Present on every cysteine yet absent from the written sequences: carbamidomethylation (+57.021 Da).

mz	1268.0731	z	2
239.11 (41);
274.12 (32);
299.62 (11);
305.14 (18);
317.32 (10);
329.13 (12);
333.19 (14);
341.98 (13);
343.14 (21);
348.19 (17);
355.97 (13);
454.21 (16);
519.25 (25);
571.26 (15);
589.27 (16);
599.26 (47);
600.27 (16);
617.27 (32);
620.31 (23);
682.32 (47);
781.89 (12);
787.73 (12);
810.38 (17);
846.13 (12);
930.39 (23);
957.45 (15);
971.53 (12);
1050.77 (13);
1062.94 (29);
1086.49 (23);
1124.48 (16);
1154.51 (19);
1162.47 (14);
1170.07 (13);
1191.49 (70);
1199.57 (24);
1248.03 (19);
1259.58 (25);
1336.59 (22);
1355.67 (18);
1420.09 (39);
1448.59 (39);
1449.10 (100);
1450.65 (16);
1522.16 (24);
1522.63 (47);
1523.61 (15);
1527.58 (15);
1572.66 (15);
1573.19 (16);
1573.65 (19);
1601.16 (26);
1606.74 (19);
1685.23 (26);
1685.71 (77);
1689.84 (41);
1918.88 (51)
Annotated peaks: 348.19 is y3, 682.32 is y7, 810.38 is y8, 957.45 is y9, 1086.49 is y10, 1199.57 is y11, 1355.67 is y13, 1918.88 is y18, 239.11 is b2, 454.21 is b4, 617.27 is b5, 930.39 is b8, 1336.59 is b12, 599.26 is b5-H2O, 1162.47 is b10-H2O, 589.27 is a5, 1259.58 is p-NH3++
Rank 1: HTQSYPTDSYGVLEFQGGGYSNK
Probability correct: 0.99
Molecular formula: C112H159N29O39
Calculated monoisotopic mass: 2534.1350 Da
Error: -1.3 ppm
Share of listed intensity explained: 31%
Backbone bonds with an ion: 11 of 22
Source protein: Transient receptor potential cation channel subfamily M member 1 (TRPM1, Q7Z4N2)
Location: 47-69
Protein's organism: Homo sapiens
Residues the ladder does not order: H1-T2, Q3-S4, P6-D8, S9-Y10, G11-V12, G17-Y20, S21-K23

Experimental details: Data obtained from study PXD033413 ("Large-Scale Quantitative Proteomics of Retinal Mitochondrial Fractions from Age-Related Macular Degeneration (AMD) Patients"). The sample was sourced from Homo sapiens. Conditions of this sample: material: retinal pigment epithelium, organelle-enriched fraction; clinical group: early AMD (Minnesota Grading System stage 2). Proteins were proteolysed with trypsin. The instrument in this experiment was Orbitrap Fusion Lumos.